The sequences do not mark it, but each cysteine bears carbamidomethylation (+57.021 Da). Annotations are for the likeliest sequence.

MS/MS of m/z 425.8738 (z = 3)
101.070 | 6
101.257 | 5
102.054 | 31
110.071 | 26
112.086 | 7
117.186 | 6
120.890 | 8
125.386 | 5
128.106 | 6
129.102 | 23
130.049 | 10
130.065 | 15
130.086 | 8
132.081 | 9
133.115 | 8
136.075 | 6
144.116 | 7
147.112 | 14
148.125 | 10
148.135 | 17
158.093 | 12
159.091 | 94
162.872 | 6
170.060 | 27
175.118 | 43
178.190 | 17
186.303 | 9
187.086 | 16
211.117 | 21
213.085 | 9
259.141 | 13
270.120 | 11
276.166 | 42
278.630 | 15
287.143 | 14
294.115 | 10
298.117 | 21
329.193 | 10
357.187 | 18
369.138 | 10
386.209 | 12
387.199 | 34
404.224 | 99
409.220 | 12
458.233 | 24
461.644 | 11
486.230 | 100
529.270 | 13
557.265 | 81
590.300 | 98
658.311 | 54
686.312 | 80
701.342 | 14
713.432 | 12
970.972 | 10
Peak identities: 101.070 = imm Q, 102.054 = imm E, 112.086 = imm R-NH3, 158.093 = y1-NH3, 159.091 = imm W, 175.118 = y1, 211.117 = b2-NH3, 259.141 = y2-NH3, 276.166 = y2, 287.143 = y4-NH3++, 329.193 = a3, 357.187 = b3, 386.209 = y3-H2O, 387.199 = y3-NH3, 404.224 = y3, 458.233 = a4, 486.230 = b4, 529.270 = a5, 557.265 = b5, 590.300 = y4, 658.311 = a6, 686.312 = b6, 701.342 = y5-H2O
Proposed peptide: AREEAEWQTR (prob. 0.99)
Modifications: none
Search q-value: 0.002
Precursor neutral mass: 1274.600 Da
Order taken from the database: A1-E3

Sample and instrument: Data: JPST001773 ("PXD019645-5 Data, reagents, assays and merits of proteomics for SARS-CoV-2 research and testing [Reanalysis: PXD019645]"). Digestion was done with trypsin. MS used: Orbitrap Fusion Lumos.